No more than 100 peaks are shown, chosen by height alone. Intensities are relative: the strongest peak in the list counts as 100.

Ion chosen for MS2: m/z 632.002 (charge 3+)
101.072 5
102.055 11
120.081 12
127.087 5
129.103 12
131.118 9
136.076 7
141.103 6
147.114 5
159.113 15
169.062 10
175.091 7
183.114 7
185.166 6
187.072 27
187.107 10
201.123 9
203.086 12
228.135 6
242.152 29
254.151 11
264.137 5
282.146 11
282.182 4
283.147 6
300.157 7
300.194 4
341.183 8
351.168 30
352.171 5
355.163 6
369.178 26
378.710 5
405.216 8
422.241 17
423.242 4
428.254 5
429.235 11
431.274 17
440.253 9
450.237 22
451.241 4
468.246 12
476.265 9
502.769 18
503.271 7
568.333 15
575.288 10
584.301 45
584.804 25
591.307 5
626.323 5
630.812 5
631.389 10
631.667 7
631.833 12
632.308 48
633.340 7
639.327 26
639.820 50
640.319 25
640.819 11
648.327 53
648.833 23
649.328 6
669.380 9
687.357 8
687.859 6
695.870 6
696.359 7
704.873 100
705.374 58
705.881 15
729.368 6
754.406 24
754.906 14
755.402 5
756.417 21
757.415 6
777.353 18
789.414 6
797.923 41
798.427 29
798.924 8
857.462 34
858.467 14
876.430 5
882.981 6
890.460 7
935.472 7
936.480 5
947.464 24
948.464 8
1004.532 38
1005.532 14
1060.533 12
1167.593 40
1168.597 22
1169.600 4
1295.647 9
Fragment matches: 101.072 [immonium Q], 102.055 [a1], 120.081 [immonium F], 129.103 [y1-H2O], 136.076 [immonium Y], 147.114 [y1], 159.113 [int. SV-CO], 169.062 [b2-H2O], 183.114 [int. LS-H2O], 187.072 [b2], 187.107 [int. SV], 201.123 [int. LS], 242.152 [int. LQ], 282.146 [b3-H2O], 282.182 [int. LSV-H2O], 300.157 [b3], 300.194 [int. LSV], 369.178 [b4-H2O], 378.710 [y7++], 405.216 [int. LQY], 428.254 [int. SVLQ], 429.235 [y8++], 431.274 [y4], 468.246 [b5-H2O], 502.769 [y9++], 503.271 [y9++ M+1], 568.333 [y5], 584.301 [y10++], 584.804 [y10++ M+1], 626.323 [prec-NH3+++], 639.327 [y11-H2O++], 639.820 [y11-NH3++], 640.319 [y11-NH3++ M+1], 640.819 [y11-NH3++ M+2], 648.327 [y11++], 648.833 [y11++ M+1], 669.380 [y6], 695.870 [y12-H2O++], 696.359 [y12-NH3++], 704.873 [y12++], 705.374 [y12++ M+1], 705.881 [y12++ M+2], 754.406 [y13++], 754.906 [y13++ M+1], 755.402 [y13++ M+2], 756.417 [y7], 757.415 [y7 M+1], 789.414 [y14-NH3++], 797.923 [y14++], 798.427 [y14++ M+1], 798.924 [y14++ M+2], 857.462 [y8], 858.467 [y8 M+1], 882.981 [y16++], 890.460 [b8], 1004.532 [y9], 1005.532 [y9 M+1], 1167.593 [y10], 1168.597 [y10 M+1], 1169.600 [y10 M+2], 1295.647 [y11]
Assignment: EGLSVLQYFTSTHGARK
Conf.: 99%
Alternative assignments: none in contention
PTMs: none
Calculated monoisotopic mass: 1892.9745 Da
Intensity explained: 74%
Bond coverage: 14 of 16
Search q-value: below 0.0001

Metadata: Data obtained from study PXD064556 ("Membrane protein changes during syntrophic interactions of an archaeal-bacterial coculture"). Species in the dataset: Nitratidesulfovibrio vulgaris str. Hildenborough and Methanococcus maripaludis S2. The study examines how membrane proteins change when the methanogenic archaeon Methanococcus maripaludis grows in syntrophic coculture with the bacterium Desulfovibrio vulgaris. Monocultures of each partner and cocultures were grown anaerobically in CCMA medium to stationary phase, in 5 biological replicates each, and analysed by label-free proteomics. Recorded for this sample: material: whole cells; medium: CCMA medium, anaerobic, 37 °C; time: stationary phase. Peptides were generated by digestion with trypsin. Instrument and fragmentation method: Orbitrap Exploris 480, HCD.